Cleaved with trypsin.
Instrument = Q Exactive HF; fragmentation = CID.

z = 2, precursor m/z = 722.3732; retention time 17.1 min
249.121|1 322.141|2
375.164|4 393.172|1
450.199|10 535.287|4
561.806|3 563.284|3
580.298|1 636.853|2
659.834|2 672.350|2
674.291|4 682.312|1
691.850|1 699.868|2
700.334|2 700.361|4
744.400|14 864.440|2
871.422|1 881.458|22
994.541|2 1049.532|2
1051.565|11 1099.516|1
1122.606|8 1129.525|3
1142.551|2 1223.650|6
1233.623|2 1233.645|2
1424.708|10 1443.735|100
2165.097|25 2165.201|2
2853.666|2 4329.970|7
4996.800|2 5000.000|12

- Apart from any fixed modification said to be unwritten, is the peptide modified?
  Yes, this peptide has carbamidomethylation on the N-terminus.

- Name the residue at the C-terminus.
  R, that is, arginine.

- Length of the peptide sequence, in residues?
  Number of residues: 13.

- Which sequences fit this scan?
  {"(cam)-YTAGIHGNEVLGR": "good"}

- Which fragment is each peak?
  744.400 = y7, 881.458 = y8, 994.541 = y9, 1051.565 = y10, 1122.606 = y11, 561.806 = y11^2+, 1223.650 = y12, 322.141 = b2, 393.172 = b3, 450.199 = b4, 563.284 = b5, 700.334 = b6, 1099.516 = b10, 864.440 = y8-NH3, 375.164 = b3-H2O, 535.287 = a5, 672.350 = a6, 1443.735 = precursor

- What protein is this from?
  Adipocyte enhancer-binding protein 1 (Aebp1, Q640N1), residues 611 to 623.